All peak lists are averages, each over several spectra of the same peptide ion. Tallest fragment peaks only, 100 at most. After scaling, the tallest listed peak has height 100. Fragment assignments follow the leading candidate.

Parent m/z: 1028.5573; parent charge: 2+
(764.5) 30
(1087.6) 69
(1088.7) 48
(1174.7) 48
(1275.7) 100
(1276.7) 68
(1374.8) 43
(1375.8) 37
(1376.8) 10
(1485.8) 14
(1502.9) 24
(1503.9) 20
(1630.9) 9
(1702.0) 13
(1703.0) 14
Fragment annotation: 764.5 b7-NH3, 1087.6 y9, 1088.7 y9 isotope, 1174.7 y10, 1275.7 y11, 1276.7 y11 isotope, 1374.8 y12, 1375.8 y12 isotope, 1485.8 y13-NH3, 1502.9 y13, 1503.9 y13 isotope, 1630.9 y14, 1702.0 y15, 1703.0 y15 isotope
Best match: QILAQQVTSPVQWETTVK
Posterior probability: 0.90
Could also be: nothing close
Matched intensity: 98% | Backbone bonds with an ion: 7 of 17

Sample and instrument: Sampled organism(s): Zea mays. Fragmented by HCD. Expect fragment mass errors of up to 0.5 m/z.